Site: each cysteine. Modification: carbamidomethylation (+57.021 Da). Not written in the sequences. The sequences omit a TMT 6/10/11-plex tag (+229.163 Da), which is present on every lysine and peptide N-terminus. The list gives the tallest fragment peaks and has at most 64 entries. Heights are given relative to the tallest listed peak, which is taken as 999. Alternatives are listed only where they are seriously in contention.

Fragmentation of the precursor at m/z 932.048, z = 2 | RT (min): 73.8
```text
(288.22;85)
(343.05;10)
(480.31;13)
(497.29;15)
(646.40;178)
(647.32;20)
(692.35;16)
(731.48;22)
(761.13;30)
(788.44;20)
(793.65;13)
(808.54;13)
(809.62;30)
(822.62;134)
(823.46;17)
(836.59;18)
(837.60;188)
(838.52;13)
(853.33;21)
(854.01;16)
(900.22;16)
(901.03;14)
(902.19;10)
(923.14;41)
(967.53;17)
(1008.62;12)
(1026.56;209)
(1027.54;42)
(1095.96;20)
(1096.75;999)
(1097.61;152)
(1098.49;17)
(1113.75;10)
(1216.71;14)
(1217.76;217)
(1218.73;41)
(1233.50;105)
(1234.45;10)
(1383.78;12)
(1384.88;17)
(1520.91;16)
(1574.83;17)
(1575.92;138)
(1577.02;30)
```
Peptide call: LHKPPADSGVDLR [99%]
Backbone bonds with an ion: 5 of 12
Protein: Monocarboxylate transporter 4 (SLC16A3, O15427)
Protein positions: 429-441
Taxon: Homo sapiens
Residues the ladder does not order: P4-D7, S8-D11, L12-R13
Peak assignments:
- 288.22: y2
- 480.31: b2
- 646.40: y6
- 647.32: y6 isotope
- 761.13: y12(2+)
- 809.62: a3
- 837.60: b3
- 838.52: b3 isotope
- 923.14: parent-H2O(2+)
- 1026.56: y10
- 1027.54: y10 isotope
- 1217.76: b7
- 1218.73: b7 isotope
- 1575.92: b11
- 1577.02: b11 isotope

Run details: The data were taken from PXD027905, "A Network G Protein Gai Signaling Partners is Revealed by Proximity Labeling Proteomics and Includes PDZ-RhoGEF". In terms of species, the sample is from Homo sapiens. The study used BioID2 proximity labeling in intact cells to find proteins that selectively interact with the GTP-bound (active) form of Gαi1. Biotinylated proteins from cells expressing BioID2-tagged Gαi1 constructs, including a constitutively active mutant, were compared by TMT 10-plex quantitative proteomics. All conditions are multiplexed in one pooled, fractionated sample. Reduction with DTT, chloroacetamide alkylation, trypsin digestion, C18 desalting, TMT10plex labeling, pooled, high-pH reversed-phase fractionation into 8 fractions; nano-LC C18 50 cm, Orbitrap Fusion, multinotch SPS-MS3 quantitation. Protease used: trypsin. Note that the data were acquired on Orbitrap Fusion with CID fragmentation. MS2 resolution: low (0.5 m/z tolerance).